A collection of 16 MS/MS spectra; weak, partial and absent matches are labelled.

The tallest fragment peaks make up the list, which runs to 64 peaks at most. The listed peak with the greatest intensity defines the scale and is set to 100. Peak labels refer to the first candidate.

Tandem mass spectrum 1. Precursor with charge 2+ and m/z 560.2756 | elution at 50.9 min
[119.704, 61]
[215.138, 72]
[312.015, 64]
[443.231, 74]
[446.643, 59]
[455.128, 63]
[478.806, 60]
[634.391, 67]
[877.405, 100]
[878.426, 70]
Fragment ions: 443.231 b4 | 215.138 y2
Possible peptides:
- AENKYAGGNPV | 50%
Measured neutral mass: 1118.537 Da

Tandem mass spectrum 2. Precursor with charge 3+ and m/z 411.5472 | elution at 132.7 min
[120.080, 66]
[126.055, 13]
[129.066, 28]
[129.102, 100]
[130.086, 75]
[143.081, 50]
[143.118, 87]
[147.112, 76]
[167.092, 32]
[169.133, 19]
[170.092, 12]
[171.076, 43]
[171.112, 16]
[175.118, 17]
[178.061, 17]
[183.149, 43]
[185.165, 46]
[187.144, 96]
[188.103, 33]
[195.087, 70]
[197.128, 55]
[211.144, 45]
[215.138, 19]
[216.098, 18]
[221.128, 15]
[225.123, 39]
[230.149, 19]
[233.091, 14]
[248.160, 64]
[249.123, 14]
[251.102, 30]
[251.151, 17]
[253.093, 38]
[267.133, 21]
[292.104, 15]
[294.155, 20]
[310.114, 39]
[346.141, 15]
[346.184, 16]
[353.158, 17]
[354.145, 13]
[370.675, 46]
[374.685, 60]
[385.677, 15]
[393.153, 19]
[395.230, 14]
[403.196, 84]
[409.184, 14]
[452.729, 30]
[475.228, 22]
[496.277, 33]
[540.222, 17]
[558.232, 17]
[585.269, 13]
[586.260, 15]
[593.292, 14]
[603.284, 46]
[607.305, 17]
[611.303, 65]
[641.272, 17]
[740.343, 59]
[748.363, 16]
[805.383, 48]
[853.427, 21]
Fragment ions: -
Possible peptides: not identified
Measured neutral mass: 1231.620 Da

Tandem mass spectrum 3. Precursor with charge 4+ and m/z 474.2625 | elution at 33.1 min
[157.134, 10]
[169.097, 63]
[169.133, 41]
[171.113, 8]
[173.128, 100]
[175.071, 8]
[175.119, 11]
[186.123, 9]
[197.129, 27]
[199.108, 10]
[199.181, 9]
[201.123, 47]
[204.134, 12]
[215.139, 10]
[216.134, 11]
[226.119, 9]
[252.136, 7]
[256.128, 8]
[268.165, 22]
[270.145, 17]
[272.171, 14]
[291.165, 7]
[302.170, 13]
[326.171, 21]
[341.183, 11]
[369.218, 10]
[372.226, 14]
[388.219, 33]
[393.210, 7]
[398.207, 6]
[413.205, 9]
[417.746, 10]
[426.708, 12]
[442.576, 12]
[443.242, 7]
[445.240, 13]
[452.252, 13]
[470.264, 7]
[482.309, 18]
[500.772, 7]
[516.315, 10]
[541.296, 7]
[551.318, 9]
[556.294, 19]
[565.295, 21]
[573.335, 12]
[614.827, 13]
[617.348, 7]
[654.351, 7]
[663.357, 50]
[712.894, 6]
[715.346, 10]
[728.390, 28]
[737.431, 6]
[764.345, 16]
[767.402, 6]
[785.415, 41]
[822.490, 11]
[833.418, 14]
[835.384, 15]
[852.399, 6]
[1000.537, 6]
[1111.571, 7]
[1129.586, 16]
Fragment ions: 173.128 a2 | 169.097 int PA | 663.357 y12^2 | 201.123 b2 | 169.133 int VP-CO | 785.415 y7 | 388.219 y4 | 197.129 int VP | 268.165 int PAV | 326.171 int PVE | 565.295 y10^2 | 556.294 y10-H2O^2 | 270.145 int TPA | 1129.586 y10 | 302.170 b3 | 614.827 y11^2 | 452.252 b5-H2O | 204.134 y2 | 442.576 y12^3 | 573.335 y5 | 341.183 int KPD | 216.134 int SK | 199.108 int TP | 215.139 int LT | 551.318 b6-H2O | 413.205 int PVES | 186.123 y2-H2O | 171.113 int AV | 500.772 y9^2 | 291.165 y3 | 1111.571 y10-H2O | 654.351 y12-H2O^2 | 252.136 int TPA-H2O | 541.296 int PVESK | 470.264 b5 | 393.210 y7^2 | 767.402 y7-H2O | 712.894 y13^2 | 1000.537 y9
Possible peptides:
- SLTPAVPVESKPDK[Carbamidomethyl]PSGK | 40%
- SLTPAVPVESKPD[Carbamidomethyl]KPSGK | 35%
Localization is not certain.
Measured neutral mass: 1893.021 Da

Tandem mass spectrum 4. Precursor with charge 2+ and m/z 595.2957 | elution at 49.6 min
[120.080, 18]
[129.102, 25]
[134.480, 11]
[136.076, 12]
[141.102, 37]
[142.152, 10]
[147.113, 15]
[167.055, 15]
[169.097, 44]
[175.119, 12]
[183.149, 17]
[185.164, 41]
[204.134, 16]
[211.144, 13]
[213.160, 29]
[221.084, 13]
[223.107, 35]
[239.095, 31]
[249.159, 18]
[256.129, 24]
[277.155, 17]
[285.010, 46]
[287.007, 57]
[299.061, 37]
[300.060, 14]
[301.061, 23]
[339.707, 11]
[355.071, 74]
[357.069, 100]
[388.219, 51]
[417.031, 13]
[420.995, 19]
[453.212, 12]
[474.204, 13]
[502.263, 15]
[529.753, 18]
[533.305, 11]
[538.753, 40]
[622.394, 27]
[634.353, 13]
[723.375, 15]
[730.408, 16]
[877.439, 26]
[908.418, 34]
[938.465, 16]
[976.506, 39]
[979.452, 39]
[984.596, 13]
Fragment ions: 388.219 y4 | 538.753 y10^2 | 979.452 y9 | 908.418 y8 | 129.102 y1-H2O | 256.129 int PAS | 529.753 y10-H2O^2 | 183.149 a2 | 204.134 y2 | 502.263 y5 | 147.113 y1 | 211.144 b2
Possible peptides:
- IPASW[Dioxidation]TNPSGK | 85%
Precursor mass error: -0.5 ppm
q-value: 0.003
Measured neutral mass: 1188.577 Da

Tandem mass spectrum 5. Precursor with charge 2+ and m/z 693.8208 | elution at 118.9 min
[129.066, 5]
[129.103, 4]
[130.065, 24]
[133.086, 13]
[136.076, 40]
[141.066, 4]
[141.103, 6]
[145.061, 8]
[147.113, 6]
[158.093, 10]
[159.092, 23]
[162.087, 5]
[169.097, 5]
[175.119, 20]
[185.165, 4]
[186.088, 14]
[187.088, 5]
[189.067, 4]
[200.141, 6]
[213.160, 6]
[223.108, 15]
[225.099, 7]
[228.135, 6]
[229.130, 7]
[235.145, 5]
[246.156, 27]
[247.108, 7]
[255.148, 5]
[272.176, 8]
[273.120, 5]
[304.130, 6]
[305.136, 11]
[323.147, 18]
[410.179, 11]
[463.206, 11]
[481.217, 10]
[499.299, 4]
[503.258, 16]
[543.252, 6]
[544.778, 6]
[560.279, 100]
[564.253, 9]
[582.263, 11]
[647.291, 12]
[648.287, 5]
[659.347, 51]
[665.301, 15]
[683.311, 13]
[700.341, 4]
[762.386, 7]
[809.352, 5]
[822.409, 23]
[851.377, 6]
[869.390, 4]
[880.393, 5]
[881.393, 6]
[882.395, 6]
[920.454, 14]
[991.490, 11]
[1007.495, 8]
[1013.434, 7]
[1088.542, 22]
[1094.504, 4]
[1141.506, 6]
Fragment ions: 560.279 y6 | 246.156 y2 | 175.119 y1 | 503.258 y5 | 186.088 b1 | 158.093 a1 | 564.253 y11-NH3^2 | 225.099 b2-H2O | 229.130 y2-NH3 | 543.252 y6-NH3 | 809.352 b7-H2O
Possible peptides:
- [Carbamidomethyl]-QGPDSERGGEAAR | 30%
Measured neutral mass: 1385.627 Da

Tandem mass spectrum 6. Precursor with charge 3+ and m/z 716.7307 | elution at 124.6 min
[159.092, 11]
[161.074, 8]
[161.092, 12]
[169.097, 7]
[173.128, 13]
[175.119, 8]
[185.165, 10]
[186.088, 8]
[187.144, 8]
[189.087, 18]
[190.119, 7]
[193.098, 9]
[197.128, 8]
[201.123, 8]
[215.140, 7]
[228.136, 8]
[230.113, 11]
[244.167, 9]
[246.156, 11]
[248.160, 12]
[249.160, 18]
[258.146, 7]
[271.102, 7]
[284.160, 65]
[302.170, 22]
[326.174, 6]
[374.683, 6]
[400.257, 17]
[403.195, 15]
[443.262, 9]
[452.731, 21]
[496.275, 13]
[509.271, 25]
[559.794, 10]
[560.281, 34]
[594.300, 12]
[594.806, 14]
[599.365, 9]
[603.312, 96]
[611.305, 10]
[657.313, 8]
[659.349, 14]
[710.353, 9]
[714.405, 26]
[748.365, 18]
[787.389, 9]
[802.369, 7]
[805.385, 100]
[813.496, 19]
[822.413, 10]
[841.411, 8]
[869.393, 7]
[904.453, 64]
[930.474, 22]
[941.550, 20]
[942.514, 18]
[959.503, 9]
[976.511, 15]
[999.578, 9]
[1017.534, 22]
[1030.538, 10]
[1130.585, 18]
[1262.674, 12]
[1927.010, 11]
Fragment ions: 805.385 b7 | 904.453 b8 | 509.271 b9^2 | 1017.534 b9 | 452.731 b8^2 | 942.514 b19-H2O^2 | 748.365 b6 | 403.195 b7^2 | 246.156 y2 | 559.794 b10^2 | 175.119 y1 | 374.683 b6^2
Possible peptides:
- DFLPKM[Oxidation]GVITVSGLAGLVSAR isolated at M+1 | 45%
Measured neutral mass: 2147.170 Da (M+1 peak)

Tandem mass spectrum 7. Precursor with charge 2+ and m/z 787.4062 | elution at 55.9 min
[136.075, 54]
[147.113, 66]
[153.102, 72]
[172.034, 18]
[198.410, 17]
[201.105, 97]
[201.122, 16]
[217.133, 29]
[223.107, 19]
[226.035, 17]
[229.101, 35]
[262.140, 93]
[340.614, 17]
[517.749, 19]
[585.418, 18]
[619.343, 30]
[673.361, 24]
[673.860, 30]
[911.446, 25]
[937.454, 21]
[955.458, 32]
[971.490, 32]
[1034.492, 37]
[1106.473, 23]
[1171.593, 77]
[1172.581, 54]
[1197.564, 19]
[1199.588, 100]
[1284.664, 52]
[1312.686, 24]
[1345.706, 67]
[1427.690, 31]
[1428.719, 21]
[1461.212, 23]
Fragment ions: 1199.588 b11 | 201.105 a2 | 262.140 y2 | 1171.593 a11 | 1345.706 y12 | 147.113 y1 | 1034.492 b10-H2O | 229.101 b2 | 955.458 b9 | 1427.690 b13 | 619.343 y5 | 673.860 y12^2+i | 1312.686 b12 | 673.361 y12^2 | 937.454 b9-H2O | 517.749 b10-H2O^2
Possible peptides:
- PMPSRPSTTPFIDK | 85%
Precursor mass error: +0.5 ppm
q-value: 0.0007
Measured neutral mass: 1572.798 Da

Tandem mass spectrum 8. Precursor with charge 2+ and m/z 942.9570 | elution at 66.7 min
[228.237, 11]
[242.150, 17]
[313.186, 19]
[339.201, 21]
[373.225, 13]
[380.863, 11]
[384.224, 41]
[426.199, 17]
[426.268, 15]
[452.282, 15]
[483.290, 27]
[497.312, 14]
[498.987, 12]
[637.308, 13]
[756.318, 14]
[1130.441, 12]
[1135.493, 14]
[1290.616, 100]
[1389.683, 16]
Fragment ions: 384.224 b4 | 313.186 b3 | 242.150 b2 | 637.308 y5
Possible peptides:
- LQAASQM[Oxidation]TLTEGMYPAR isolated at M+1 | 40%
- LQAASQMTLTEGM[Oxidation]YPAR isolated at M+1 | 10%
Localization is not certain.
Measured neutral mass: 1883.899 Da (M+1 peak)

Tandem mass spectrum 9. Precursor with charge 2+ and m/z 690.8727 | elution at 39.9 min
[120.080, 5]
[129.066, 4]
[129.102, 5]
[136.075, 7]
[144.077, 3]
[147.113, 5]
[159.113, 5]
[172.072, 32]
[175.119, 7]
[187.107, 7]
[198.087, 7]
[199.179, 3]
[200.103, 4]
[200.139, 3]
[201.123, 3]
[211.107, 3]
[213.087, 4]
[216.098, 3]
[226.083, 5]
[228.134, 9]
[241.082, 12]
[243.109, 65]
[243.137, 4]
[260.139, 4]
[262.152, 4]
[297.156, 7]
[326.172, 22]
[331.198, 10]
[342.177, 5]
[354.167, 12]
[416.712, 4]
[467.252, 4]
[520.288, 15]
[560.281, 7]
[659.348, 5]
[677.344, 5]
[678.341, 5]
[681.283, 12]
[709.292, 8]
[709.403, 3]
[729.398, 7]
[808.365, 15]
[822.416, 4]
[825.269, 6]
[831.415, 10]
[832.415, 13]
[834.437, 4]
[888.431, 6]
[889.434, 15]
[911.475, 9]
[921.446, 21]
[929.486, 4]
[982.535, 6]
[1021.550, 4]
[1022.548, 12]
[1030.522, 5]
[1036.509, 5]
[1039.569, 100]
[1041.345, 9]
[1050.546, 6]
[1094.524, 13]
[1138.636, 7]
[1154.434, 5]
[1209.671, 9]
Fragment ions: 1039.569 y10 | 243.109 b2 | 172.072 b1 | 520.288 y10^2 | 1022.548 y10-NH3 | 331.198 y3 | 1209.671 y12 | 729.398 y7 | 1138.636 y11 | 1050.546 b10 | 129.102 y1-H2O | 120.080 F immonium | 147.113 y1 | 342.177 b3 | 226.083 b2-NH3 | 1021.550 y10-H2O | 144.077 a1
Possible peptides:
- [Carbamyl]-QAVPGRPGPFPSK | 90%
Precursor mass error: -0.1 ppm
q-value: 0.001
Measured neutral mass: 1379.731 Da

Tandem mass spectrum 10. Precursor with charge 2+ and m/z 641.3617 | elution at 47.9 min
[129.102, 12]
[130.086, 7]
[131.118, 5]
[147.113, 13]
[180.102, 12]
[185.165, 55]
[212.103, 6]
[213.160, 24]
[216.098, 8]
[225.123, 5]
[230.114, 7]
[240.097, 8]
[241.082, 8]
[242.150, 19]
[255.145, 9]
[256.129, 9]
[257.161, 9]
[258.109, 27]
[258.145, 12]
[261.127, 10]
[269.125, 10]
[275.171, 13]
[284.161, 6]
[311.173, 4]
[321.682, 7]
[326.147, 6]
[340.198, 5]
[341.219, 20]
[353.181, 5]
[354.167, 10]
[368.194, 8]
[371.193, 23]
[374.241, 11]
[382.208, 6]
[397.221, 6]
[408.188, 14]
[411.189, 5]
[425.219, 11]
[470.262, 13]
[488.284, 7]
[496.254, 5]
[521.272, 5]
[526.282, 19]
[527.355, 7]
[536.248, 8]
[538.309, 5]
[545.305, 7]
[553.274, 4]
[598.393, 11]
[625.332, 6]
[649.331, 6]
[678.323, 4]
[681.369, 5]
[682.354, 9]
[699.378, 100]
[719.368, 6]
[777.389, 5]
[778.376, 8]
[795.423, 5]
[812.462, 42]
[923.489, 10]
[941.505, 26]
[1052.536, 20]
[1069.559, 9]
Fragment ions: 185.165 a2 | 812.462 y7 | 941.505 y8 | 213.160 b2 | 371.193 int ALE[Carbamidomethyl] | 1052.536 y9-NH3 | 341.219 b3 | 526.282 y9-H2O^2 | 470.262 b4 | 923.489 y8-H2O | 1069.559 y9 | 255.145 y2-NH3 | 353.181 int ALE[Carbamidomethyl]-H2O
Possible peptides:
- LVQEALE[Carbamidomethyl]AVPR | 25%
- LVQELAE[Carbamidomethyl]AVPR | 10%
The order of two neighbouring residues is in doubt.
Measured neutral mass: 1280.709 Da

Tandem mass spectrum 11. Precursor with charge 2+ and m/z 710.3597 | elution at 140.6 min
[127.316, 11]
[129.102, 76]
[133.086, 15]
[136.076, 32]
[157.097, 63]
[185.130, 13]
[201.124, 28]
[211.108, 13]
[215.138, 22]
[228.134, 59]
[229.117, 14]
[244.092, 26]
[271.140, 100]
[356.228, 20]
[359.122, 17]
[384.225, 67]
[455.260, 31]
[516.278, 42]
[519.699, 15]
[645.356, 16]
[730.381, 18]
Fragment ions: 271.140 b2 | 129.102 a1 | 384.225 b3 | 157.097 b1 | 228.134 int NL | 455.260 b4 | 201.124 y2-H2O | 244.092 int NE | 356.228 a3 | 730.381 b6 | 359.122 int NED | 229.117 int DL | 185.130 int LA
Possible peptides:
- [Carbamyl]-LNLAQFLNEDLS | 40%
Measured neutral mass: 1418.705 Da

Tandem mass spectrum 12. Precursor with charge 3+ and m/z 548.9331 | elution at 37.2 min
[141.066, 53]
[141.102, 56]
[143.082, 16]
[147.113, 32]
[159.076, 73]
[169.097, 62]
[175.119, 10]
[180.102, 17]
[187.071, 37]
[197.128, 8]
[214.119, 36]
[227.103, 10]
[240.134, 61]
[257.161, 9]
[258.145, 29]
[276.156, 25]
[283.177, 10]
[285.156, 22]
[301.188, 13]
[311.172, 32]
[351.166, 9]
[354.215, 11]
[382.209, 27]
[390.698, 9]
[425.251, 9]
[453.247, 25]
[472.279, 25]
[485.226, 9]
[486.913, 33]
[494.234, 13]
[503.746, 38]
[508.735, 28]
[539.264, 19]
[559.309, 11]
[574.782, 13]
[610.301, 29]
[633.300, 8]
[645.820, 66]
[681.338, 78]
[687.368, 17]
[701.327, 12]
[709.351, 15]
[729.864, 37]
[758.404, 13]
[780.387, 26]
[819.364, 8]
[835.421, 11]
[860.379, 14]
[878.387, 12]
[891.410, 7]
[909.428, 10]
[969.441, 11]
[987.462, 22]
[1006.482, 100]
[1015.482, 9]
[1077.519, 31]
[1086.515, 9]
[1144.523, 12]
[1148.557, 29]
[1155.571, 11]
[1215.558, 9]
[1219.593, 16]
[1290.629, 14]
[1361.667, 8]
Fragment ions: -
Possible peptides: unassigned
Measured neutral mass: 1643.777 Da

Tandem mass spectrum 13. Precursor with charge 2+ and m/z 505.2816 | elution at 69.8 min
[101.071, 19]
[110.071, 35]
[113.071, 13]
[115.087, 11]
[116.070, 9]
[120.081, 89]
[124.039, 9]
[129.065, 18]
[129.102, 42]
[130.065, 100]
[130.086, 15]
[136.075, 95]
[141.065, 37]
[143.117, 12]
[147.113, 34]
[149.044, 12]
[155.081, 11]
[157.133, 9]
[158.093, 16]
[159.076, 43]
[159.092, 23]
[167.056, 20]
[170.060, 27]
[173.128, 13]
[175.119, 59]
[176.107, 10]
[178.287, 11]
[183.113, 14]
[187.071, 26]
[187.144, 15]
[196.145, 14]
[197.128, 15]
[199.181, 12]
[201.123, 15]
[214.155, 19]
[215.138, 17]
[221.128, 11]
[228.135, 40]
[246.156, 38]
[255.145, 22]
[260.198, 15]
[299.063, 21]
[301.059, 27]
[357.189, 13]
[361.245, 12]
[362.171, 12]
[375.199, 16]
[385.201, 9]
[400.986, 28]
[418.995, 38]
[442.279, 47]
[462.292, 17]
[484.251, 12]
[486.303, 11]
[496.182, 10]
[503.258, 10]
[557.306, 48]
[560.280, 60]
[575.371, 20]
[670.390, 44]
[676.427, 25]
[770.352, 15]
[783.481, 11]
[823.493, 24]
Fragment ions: 120.081 F immonium | 159.076 a2 | 129.102 y1-H2O | 147.113 y1 | 187.071 b2 | 676.427 y6 | 823.493 y7 | 575.371 y5 | 462.292 y4 | 130.086 y1-NH3 | 260.198 y2 | 361.245 y3
Possible peptides:
- GEFTLTTLK | 98%
Precursor mass error: -0.5 ppm
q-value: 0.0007
Measured neutral mass: 1008.549 Da

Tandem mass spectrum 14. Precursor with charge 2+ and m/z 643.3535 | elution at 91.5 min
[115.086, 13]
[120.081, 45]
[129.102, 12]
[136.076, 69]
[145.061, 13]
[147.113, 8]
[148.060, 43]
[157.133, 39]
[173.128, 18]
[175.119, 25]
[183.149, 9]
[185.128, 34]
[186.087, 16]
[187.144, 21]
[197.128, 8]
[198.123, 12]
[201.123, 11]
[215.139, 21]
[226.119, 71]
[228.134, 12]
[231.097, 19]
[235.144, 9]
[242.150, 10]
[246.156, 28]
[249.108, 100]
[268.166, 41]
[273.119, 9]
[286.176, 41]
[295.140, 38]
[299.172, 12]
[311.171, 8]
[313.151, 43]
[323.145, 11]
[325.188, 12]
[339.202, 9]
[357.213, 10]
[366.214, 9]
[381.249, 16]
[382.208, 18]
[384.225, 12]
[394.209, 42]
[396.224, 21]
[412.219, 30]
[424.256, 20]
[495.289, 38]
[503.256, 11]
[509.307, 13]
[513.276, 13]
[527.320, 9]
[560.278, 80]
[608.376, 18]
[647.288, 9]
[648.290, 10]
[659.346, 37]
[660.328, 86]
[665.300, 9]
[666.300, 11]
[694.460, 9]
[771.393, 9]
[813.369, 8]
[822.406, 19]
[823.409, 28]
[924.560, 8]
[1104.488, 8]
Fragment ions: 249.108 y2 | 148.060 y1 | 313.151 int PQS | 286.176 b3 | 268.166 b3-H2O | 157.133 a2 | 295.140 int PQS-H2O | 185.128 b2 | 412.219 int VPQS | 231.097 y2-H2O | 608.376 b7-H2O | 382.208 int GVPQ | 381.249 b4-H2O | 509.307 b6-H2O | 228.134 int AGV | 325.188 int VPQ | 242.150 int IAG | 527.320 b6
Possible peptides:
- AITIAGVPQSVTE | 99%
Precursor mass error: -0.1 ppm
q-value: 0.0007
Measured neutral mass: 1284.692 Da

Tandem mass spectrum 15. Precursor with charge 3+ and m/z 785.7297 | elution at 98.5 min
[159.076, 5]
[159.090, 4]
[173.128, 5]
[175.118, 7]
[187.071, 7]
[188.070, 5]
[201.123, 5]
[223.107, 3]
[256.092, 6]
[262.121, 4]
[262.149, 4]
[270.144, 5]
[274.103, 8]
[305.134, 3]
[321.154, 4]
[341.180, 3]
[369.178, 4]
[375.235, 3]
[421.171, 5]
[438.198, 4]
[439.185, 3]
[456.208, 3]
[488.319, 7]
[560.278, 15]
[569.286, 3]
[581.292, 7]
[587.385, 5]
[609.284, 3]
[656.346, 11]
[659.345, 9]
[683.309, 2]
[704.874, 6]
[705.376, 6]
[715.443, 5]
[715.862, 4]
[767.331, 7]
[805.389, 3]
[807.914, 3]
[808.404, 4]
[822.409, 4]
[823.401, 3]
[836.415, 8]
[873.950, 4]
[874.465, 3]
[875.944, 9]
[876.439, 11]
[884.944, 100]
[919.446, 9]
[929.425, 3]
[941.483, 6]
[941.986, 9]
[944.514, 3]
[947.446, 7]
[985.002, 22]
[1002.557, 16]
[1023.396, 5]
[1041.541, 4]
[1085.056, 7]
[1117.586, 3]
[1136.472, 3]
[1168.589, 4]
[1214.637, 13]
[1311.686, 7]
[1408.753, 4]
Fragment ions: -
Possible peptides: unassigned
Measured neutral mass: 2354.167 Da

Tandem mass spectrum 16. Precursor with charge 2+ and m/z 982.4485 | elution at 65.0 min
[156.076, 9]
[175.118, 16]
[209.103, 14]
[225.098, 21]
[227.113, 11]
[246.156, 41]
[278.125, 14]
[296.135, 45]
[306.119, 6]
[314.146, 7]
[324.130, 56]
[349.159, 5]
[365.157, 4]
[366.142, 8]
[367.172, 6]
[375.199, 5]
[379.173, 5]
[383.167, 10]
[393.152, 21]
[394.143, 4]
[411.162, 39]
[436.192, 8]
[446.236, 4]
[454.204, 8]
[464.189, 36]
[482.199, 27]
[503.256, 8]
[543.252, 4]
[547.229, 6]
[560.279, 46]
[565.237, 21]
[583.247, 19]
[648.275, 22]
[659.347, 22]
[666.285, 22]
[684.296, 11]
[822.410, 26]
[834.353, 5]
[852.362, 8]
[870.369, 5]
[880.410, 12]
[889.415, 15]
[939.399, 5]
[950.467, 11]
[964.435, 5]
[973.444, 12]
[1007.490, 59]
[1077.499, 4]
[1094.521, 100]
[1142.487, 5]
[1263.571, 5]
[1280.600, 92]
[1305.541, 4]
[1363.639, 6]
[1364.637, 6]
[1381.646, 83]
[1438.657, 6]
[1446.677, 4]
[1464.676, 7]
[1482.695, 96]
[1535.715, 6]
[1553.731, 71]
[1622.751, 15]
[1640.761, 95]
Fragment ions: 1094.521 y11 | 1482.695 y14 | 1640.761 y16 | 1280.600 y12 | 1381.646 y13 | 1553.731 y15 | 1007.490 y10 | 324.130 b3 | 560.279 y6 | 296.135 a3 | 246.156 y2 | 411.162 b4 | 464.189 b5-H2O | 482.199 b5 | 822.410 y8 | 659.347 y7 | 666.285 b7-H2O | 565.237 b6-H2O | 393.152 b4-H2O | 225.098 int HS | 583.247 b6 | 175.118 y1 | 889.415 y17^2 | 1622.751 y16-H2O | 209.103 int AH | 880.410 y17-H2O^2 | 973.444 precursor-H2O^2 | 684.296 b7 | 950.467 y9 | 383.167 a4 | 454.204 a5 | 503.256 y5 | 852.362 b8-H2O | 1464.676 y14-H2O | 367.172 int AHSA | 1535.715 y15-H2O | 1364.637 y13-H2O+i | 306.119 b3-H2O | 1363.639 y13-H2O | 939.399 b9-H2O | 870.369 b8 | 375.199 y3 | 1142.487 b11 | 1263.571 y12-NH3 | 1305.541 b12 | 446.236 y4 | 543.252 y6-NH3 | 1077.499 y11-NH3
Possible peptides:
- N[Deamidated]AHSATTWSGQYVGGAEAR | 98%
Precursor mass error: +0.2 ppm
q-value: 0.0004
Measured neutral mass: 1962.882 Da

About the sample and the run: Sampled organism(s): Homo sapiens. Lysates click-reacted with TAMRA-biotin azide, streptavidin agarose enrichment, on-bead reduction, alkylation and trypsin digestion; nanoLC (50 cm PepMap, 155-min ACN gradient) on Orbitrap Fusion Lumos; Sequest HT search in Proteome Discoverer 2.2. The sample: strain: OSU-CLL; material: cells; treatment: alkyne-tagged analog 19; time: 2 h; extract: click-chemistry biotin azide streptavidin pull-down, tryptic digest. Peptides were generated by digestion with trypsin. MS instrument: Orbitrap Fusion Lumos | fragmentation: HCD.